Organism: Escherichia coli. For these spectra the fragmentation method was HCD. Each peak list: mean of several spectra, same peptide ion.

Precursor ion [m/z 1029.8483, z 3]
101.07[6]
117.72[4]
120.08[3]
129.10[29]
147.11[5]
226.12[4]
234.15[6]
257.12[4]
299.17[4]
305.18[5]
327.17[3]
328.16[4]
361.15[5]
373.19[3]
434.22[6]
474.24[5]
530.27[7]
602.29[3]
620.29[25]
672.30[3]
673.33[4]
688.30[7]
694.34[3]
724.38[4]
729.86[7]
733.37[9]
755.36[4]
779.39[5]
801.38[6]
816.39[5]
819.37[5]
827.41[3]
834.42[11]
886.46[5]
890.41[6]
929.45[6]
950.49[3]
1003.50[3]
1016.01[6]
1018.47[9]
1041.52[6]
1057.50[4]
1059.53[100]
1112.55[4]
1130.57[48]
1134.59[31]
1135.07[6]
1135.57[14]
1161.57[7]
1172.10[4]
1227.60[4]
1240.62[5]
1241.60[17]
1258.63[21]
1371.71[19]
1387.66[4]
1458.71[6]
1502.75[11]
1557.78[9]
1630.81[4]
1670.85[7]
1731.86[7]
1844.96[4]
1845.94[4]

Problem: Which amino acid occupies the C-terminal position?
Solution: Residue: lysine (K).

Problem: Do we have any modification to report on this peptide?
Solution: Yes, the peptide bears oxidation on M15.

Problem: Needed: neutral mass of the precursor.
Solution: In daltons, 3086.523, from (m/z − 1.00728) × 3.

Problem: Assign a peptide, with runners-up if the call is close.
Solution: PDEFAQIQQAVITQM[Oxidation]LQAPQTLGEEASK (0.99)

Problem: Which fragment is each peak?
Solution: y10 = 1059.53 | y11 = 1130.57 | y1-H2O = 129.10 | y6 = 620.29 | y12 = 1258.63 | y13 = 1371.71 | y12-NH3 = 1241.60 | y21-NH3++ = 1135.57 | y8 = 834.42 | y7 = 733.37 | y10++ = 530.27 | b6 = 688.30 | y21-H2O++ = 1135.07 | y4 = 434.22 | immonium Q = 101.07 | y10-H2O = 1041.52 | y2 = 234.15 | b7 = 801.38 | y3 = 305.18 | y12-H2O = 1240.62 | y1 = 147.11 | y11-H2O = 1112.55 | int. QAV = 299.17 | int. QQ = 257.12 | int. QQA = 328.16 | b11 = 1227.60 | b9 = 1057.50 | int. PQ = 226.12 | int. PQT = 327.17 | immonium F = 120.08

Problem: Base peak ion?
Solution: Ion: y10. m/z: 1059.53. Corresponds to the last 10 residues (PQTLGEEASK), charge 1+.

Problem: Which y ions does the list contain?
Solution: y1, y2, y3, y4, y6, y7, y8, y10, y11, y12 and y13.

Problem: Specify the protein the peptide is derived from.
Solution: Protease 3 (ptrA, P05458), residues 848 to 875.

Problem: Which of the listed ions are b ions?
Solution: b6, b7, b9 and b11.